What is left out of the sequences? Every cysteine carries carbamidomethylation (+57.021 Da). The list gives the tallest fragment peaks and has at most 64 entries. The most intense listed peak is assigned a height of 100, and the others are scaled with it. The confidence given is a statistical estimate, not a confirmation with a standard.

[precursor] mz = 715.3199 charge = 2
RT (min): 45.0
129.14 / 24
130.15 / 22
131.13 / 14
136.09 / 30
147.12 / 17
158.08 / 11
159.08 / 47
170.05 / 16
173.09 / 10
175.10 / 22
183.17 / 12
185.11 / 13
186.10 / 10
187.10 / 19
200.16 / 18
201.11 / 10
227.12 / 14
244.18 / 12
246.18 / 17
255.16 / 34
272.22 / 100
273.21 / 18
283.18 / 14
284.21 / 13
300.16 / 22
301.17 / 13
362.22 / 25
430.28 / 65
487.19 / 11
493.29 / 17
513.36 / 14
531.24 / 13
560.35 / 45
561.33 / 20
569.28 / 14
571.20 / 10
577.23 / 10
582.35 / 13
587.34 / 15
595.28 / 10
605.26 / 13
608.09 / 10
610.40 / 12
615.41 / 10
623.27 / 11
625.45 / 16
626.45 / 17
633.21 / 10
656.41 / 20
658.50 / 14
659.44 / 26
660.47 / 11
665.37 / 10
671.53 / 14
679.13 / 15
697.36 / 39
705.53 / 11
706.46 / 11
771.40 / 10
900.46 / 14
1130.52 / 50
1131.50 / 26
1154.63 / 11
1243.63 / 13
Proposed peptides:
1. WITEEDYMTNK (firm, 99%)
Calculated monoisotopic mass: 1428.6231 Da
Error: +1.5 ppm
Backbone bonds with an ion: 8 of 10
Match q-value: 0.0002
Species: Trypanosoma brucei
Labelled peaks: 147.12: y1, 362.22: y3, 493.29: y4, 656.41: y5, 771.40: y6, 900.46: y7, 1130.52: y9, 1243.63: y10, 300.16: b2, 659.44: b5, 129.14: y1-H2O, 244.18: y2-NH3, 272.22: a2, 706.46: parent-H2O++, 136.09: imm(Y), 660.47: b5 isotope, 1131.50: y9 isotope

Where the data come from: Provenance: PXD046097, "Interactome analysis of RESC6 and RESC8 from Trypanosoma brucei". Sample origin: Trypanosoma brucei. Sample details: strain: procyclic form 29-13; material: mitochondrial extract; extract: streptavidin pulldown of biotinylated proteins; genotype: RESC6-TurboID, RESC14 RNAi. Protease for the digest: trypsin. Instrument used: Orbitrap Fusion Lumos. Fragmentation used: HCD. Fragments were measured at unit resolution, so match them within 0.5 m/z.